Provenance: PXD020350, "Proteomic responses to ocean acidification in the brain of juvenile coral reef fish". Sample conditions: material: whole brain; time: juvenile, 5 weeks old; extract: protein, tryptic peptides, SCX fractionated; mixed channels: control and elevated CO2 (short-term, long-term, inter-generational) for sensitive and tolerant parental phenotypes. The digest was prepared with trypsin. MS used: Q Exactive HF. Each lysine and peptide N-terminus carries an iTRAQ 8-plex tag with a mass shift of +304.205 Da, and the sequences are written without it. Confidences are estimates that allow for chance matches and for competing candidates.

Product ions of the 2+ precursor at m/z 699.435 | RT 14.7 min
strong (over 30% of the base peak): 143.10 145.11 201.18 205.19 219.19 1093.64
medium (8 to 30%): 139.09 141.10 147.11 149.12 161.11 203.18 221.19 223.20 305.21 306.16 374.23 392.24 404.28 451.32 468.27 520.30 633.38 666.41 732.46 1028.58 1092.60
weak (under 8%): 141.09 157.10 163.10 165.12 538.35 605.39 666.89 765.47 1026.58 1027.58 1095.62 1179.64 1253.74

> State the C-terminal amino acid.
K = lysine.

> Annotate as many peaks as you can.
{"y1 +K": 451.32, "y3 +SQ": 666.41, "y4 +V": 765.47, "b1 +S": 392.24, "b2 +Q": 520.30, "b3 +L": 633.38, "b4 +V": 732.46, "y4-18^2+": 374.23, "a3": 605.39, "whole tag": 305.21}

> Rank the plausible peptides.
{"SQLVSQK": 0.90}